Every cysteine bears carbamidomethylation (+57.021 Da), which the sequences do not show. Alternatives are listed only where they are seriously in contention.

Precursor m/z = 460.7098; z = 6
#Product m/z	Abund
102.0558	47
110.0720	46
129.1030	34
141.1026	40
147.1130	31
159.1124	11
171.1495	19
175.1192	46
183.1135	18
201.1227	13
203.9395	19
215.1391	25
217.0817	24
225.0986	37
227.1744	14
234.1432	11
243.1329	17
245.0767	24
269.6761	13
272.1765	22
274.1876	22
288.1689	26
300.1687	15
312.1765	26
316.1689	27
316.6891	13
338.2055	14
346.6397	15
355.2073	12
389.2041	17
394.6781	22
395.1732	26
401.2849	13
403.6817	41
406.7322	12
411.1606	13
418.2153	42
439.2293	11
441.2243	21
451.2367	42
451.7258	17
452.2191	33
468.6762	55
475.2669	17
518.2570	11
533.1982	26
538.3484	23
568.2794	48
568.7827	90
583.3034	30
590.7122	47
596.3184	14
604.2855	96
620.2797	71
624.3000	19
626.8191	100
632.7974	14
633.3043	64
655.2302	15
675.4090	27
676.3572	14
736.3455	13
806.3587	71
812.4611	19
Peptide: SHSHQDEDEDEVVSSEHHHHILR [almost certain, 99%]
Mods: none
Mass error: +2.6 ppm
Intensity explained: 39%
Cleavages seen: 16 of 22
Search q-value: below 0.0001
Neutral mass: 2758.215 Da
Residues the ladder does not order: S1-H2, S3-D6, S15-E16
Explained peaks: 102.0558 imm(E) | 110.0720 imm(H) | 175.1192 y1 | 225.0986 b2 | 269.6761 y4++ | 338.2055 y5++ | 346.6397 b6++ | 389.2041 y9+++ | 401.2849 y3 | 406.7322 y6++ | 411.1606 b7++ | 418.2153 y10+++ | 451.2367 y11+++ | 468.6762 b8++ | 475.2669 y7++ | 533.1982 b9++ | 538.3484 y4 | 583.3034 y9++ | 590.7122 b10++ | 626.8191 y10++ | 655.2302 b11++ | 675.4090 y5 | 676.3572 y11++ | 812.4611 y6

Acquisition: Source organism: Homo sapiens. Experimental condition: run type: pooled QC; method: Q Exactive HF-X, label-free data-dependent acquisition, unfractionated. Digestion was done with trypsin. Fragmentation was done with HCD.